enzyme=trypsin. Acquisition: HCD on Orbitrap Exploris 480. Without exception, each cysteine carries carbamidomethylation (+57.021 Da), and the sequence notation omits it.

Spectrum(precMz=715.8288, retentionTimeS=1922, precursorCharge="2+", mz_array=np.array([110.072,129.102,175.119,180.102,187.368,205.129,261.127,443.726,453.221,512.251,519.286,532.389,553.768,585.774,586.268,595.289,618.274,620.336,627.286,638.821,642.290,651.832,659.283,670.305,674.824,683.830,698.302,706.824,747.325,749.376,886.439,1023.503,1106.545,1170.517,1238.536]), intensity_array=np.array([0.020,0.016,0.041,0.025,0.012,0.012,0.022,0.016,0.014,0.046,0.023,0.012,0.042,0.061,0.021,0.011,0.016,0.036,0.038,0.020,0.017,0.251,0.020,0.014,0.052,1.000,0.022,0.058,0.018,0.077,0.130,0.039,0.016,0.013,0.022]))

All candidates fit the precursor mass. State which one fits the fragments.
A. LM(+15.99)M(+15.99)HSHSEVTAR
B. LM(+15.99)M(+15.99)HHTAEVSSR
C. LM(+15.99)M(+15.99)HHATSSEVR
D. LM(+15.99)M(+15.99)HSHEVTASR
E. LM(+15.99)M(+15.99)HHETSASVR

Option E, LM(+15.99)M(+15.99)HHETSASVR. Matches among the b and y ions: 9 for A, 10 for B, 10 for C, 9 for D and 12 for E.

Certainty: near certain
Fragment assignments: [(683.83, "precursor-CH4SO++"), (886.44, "y8"), (749.38, "y7"), (585.77, "y10++"), (706.82, "precursor-H2O++"), (512.25, "y9++"), (553.77, "y10-CH4SO++"), (175.12, "y1"), (1023.50, "y9"), (627.29, "y11-CH4SO++"), (620.34, "y6"), (519.29, "y5"), (261.13, "b2"), (1238.54, "b11-H2O"), (659.28, "y11++"), (110.07, "Imm-H"), (747.33, "b6-CH4SO"), (443.73, "y8++"), (1170.52, "y10")]